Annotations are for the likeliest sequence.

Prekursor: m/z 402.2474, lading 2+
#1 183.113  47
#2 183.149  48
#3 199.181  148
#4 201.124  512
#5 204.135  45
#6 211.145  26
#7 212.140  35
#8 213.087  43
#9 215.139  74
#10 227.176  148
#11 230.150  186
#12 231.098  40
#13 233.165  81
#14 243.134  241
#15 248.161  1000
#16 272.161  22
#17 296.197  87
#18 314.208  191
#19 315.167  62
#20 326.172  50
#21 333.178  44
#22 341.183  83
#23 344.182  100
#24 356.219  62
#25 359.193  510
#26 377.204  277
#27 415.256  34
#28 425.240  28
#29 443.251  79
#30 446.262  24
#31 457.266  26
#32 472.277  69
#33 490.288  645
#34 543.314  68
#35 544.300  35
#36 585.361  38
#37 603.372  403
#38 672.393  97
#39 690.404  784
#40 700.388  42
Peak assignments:
- 248.16: y2
- 377.20: y3
- 490.29: y4
- 603.37: y5
- 690.40: y6
- 201.12: b2
- 314.21: b3
- 230.15: y2-18
- 359.19: y3-18
- 472.28: y4-18
- 585.36: y5-18
- 672.39: y6-18
- 183.11: b2-18
- 296.20: b3-18
- 199.18: internal-IL-28
- 213.09: internal-ET-18
- 215.14: internal-LE-28
- 227.18: internal-IL
- 231.10: internal-ET
- 243.13: internal-LE
- 326.17: internal-LET-18
- 344.18: internal-LET
- 356.22: internal-ILE
- 443.25: internal-SILE
- 457.27: internal-ILET
Match: LSILETK (confidence 99%)
Modified residues: none | Elemental formula: C36H66N8O12 | Monoisotopic mass: 802.4800 Da | Intensity explained: 90% | Bond coverage: 5 of 6 | Protein match: arsenite-transporting ATPase (CT0348, Q8KFH8) | Organism: Chlorobaculum tepidum

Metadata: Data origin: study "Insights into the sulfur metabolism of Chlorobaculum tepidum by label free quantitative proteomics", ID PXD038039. The sample is from Chlorobaculum tepidum TLS. Recorded for this sample: material: extracellular sulfur globules; time: 40 hours post incubation. enzyme=trypsin. Which fragmentation method? HCD.